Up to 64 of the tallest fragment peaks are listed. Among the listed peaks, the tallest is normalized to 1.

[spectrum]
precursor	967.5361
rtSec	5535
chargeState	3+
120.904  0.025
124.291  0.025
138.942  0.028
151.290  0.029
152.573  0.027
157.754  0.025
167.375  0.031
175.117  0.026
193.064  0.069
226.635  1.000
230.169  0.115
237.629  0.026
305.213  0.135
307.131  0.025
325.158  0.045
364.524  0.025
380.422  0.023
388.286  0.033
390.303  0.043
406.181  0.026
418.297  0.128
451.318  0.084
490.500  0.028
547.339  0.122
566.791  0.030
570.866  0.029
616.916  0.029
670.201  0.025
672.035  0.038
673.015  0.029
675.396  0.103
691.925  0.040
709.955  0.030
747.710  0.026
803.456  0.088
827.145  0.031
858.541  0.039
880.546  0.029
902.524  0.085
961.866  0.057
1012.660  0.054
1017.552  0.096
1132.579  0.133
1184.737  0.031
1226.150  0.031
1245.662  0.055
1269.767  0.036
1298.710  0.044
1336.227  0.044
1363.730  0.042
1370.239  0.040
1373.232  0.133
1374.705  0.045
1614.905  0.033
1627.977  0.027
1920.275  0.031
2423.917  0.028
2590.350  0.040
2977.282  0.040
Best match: (+304.21)-LEQQVDDLEGSLEQEK(+304.21)K(+304.21)
Conf.: very strong, 99%
Chemical formula: C107[13C]21H213N25[15N]6O43; Theoretical neutral mass: 2899.5960 Da; Error: -3.3 ppm; Bonds covered: 14 of 16; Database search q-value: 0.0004; Observed mass: 2899.586 Da; Residues the ladder does not order: G10-S11, E15-K16
What each peak is: 305.21 [intact tag]; 390.30 [a(1)]; 418.30 [b(1)]; 451.32 [y(1)]; 547.34 [b(2)]; 570.87 [y(4)(2+)]; 675.40 [b(3)]; 691.93 [y(6)(2+)]; 803.46 [b(4)]; 902.52 [b(5)]; 961.87 [parent-NH3(3+)]; 1012.66 [y(3)]; 1017.55 [b(6)]; 1132.58 [b(7)]; 1245.66 [b(8)]; 1269.77 [y(5)]; 1374.71 [b(9)]

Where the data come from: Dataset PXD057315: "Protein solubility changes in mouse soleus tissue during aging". Organism: Mus musculus. Experimental condition: run type: fraction series; material: soleus muscle; fraction: 54. The digestion used trypsin. Peptides were fragmented with HCD and the spectra were recorded on Orbitrap Exploris 480.